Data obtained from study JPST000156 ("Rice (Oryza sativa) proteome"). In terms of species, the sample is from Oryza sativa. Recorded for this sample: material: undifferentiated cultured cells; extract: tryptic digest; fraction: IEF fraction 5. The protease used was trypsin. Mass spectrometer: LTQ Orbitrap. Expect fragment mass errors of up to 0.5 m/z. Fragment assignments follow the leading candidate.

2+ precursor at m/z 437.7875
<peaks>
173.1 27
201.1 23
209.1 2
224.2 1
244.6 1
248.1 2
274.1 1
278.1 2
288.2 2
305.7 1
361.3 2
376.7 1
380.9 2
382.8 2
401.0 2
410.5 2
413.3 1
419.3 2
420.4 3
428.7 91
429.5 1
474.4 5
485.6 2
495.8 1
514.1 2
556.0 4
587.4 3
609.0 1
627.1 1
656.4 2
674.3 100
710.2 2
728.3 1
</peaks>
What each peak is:
* 474.4 = y4
* 587.4 = y5
* 674.3 = y6
* 201.1 = b2
* 288.2 = b3
* 514.1 = b5
* 173.1 = a2
* 428.7 = precursor-H2O^2+
Sequence: SLSILLTK (confidence 99%)
Calculated mass: 873.5535 Da; Precursor error: +7.9 ppm; Intensity explained: 86%; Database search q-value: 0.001; From protein: Os06g0231300 protein (Os06g0231300, A3B9X9); Taxon: Oryza sativa; Order not fixed by the main ion series: S1-L2, L6-K8